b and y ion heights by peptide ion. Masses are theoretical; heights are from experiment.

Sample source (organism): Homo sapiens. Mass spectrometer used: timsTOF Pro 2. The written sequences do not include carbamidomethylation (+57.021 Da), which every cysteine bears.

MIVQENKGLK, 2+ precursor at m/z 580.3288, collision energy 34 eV
245.13 558 b2
445.31 275 y4
559.36 312 y5
688.40 580 y6
816.46 713 y7
843.44 323 b7
900.46 158 b8
915.53 999 y8
1013.54 228 b9
1028.61 202 y9

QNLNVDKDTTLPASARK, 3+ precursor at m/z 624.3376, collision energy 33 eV
315.19 220 y6++
356.19 68 b3
371.73 123 y7++
461.28 293 y4
470.24 42 b4
472.78 140 y9++
532.32 70 y5
565.28 109 b10++
569.30 72 b5
594.34 99 y11++
621.82 130 b11++
629.37 999 y6
651.85 105 y12++
670.35 65 b12++
684.33 60 b6
701.39 92 y13++
742.46 59 y7
758.41 45 y14++
812.43 62 b7
814.95 88 y15++
843.50 55 y8
871.97 9 y16++
927.45 106 b8
944.55 46 y9
1059.58 59 y10
1129.55 71 b10
1302.70 35 y12

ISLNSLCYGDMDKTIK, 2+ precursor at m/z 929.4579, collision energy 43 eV
260.20 999 y2
428.25 449 b4
515.28 871 b5
604.37 880 y5
735.41 623 y6
788.40 733 b7
850.43 770 y7
907.46 926 y8
951.46 449 b8
1070.52 165 y9
1230.55 431 y10
1343.63 559 y11
1430.67 394 y12
1544.71 192 y13

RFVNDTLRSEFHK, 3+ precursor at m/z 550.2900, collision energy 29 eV
403.25 551 b3
431.24 243 y3
501.78 687 b8++
509.28 999 y8++
545.29 474 b9++
609.81 491 b10++
632.32 418 b5
647.31 320 y5
683.35 845 b11++
733.36 337 b6
746.88 487 y12++
751.88 687 b12++
846.45 137 b7
916.50 384 y7
1017.55 132 y8

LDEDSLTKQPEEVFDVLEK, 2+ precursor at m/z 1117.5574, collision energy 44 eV
276.16 621 y2
488.31 407 y4
902.45 349 b8
1030.51 999 b9
1204.61 699 y10

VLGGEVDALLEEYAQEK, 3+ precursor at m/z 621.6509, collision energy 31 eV
270.18 650 b3
276.16 915 y2
404.21 678 y3
475.25 748 y4
505.25 328 y8++
555.31 356 b6
638.31 775 y5
670.34 454 b7
704.35 601 y12++
741.38 461 b8
767.36 580 y6
854.46 182 b9
882.44 84 y16++
896.40 887 y7
967.55 447 b10
1009.48 999 y8
1096.59 238 b11
1122.57 629 y9
1193.60 699 y10
1308.63 573 y11
1407.70 203 y12
1650.79 98 y15

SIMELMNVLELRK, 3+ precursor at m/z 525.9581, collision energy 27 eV
201.12 47 b2
303.21 270 y2
329.72 208 y5++
416.30 102 y3
501.79 153 y8++
545.34 73 y4
558.33 587 y9++
574.29 100 b5
622.86 713 y10++
658.42 264 y5
688.38 999 y11++
705.33 171 b6
744.92 91 y12++
757.49 299 y6
819.37 179 b7
871.54 507 y7
1002.58 137 y8
1115.66 44 y9
1244.70 104 y10